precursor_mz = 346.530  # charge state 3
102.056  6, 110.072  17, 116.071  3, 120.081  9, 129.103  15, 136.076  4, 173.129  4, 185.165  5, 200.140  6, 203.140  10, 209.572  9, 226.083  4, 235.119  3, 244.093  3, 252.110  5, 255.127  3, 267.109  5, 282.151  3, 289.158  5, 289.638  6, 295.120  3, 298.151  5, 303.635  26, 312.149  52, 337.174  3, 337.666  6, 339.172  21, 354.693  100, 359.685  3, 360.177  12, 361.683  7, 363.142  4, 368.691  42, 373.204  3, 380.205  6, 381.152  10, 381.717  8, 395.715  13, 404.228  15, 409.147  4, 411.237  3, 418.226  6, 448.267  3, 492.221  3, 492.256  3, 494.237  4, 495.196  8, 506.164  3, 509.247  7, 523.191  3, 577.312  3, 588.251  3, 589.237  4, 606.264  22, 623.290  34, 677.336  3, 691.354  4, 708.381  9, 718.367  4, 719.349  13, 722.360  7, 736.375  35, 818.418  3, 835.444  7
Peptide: KNHENIVIA - confident, 99%
Modified residues: none | Observed mass: 1036.568 Da | Residues the ladder does not order: K1-H3, I8-A9
Peak labels: 203.140 y2; 380.205 b3; 509.247 b4; 255.127 b4++; 623.290 b5; 312.149 b5++; 736.375 b6; 368.691 b6++; 835.444 b7; 418.226 b7++; 492.221 b4-NH3; 606.264 b5-NH3; 303.635 b5-NH3++; 718.367 b6-H2O; 719.349 b6-NH3; 359.685 b6-H2O++; 360.177 b6-NH3++; 818.418 b7-NH3; 708.381 a6; 226.083 int. EN-H2O; 244.093 int. EN; 252.110 int. NH; 267.109 int. HE; 363.142 int. NHE-H2O; 381.152 int. NHE; 494.237 int. HENI; 495.196 int. NHEN; 102.056 E immonium; 110.072 H immonium

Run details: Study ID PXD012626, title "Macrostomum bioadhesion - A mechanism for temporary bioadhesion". Sample origin: Macrostomum lignano. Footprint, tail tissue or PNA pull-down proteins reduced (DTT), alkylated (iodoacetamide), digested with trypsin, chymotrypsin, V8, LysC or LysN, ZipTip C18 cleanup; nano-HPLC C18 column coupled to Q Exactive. Sample conditions: strain: DV1; material: tail tissue; extract: deglycosylated. Protease for the digest: Lys-N. Tandem mass spectra were obtained on Q Exactive by means of HCD fragmentation.